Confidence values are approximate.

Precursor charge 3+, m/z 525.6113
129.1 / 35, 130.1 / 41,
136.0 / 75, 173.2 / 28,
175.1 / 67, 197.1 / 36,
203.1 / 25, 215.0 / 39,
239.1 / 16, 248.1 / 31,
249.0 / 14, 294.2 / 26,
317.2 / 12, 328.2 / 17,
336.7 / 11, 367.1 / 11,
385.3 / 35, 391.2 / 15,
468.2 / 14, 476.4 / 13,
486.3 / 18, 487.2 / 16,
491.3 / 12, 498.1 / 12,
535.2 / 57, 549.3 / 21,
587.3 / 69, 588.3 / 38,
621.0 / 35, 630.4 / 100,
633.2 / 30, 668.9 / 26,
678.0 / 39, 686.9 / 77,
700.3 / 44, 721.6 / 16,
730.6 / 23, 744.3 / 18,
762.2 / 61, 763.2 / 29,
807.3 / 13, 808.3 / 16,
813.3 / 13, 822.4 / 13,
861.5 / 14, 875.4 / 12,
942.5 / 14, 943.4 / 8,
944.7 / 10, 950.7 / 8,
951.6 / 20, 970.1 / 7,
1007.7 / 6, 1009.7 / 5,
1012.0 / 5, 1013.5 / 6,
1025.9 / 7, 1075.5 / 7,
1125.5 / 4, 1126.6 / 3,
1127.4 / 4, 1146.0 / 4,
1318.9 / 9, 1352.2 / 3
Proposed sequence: DSIDRLIEFTHTK - 99%
Elemental formula: C69H111N19O23
Monoisotopic mass: 1573.8100 Da
Explained intensity: 50%
Measured neutral mass: 1573.812 Da
Identified fragments: 630.4 y10(2+), 686.9 y11(2+), 587.3 b5, 175.1 a2, 762.2 y6, 700.3 b6, 129.1 y1-H2O, 385.3 y3, 248.1 y2, 633.2 y5, 763.2 y6 iso1, 294.2 b5(2+), 203.1 b2, 730.6 y12(2+), 486.3 y4, 942.5 b8, 468.2 y4-H2O, 813.3 b7, 317.2 y5(2+), 875.4 y7, 367.1 y3-H2O, 943.4 b8 iso1

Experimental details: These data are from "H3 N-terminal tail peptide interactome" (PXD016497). Sample origin: Xenopus laevis. The digestion used trypsin. Acquisition details: instrument Orbitrap Fusion, fragmentation HCD. The fragment scans are low resolution (about ±0.5 m/z).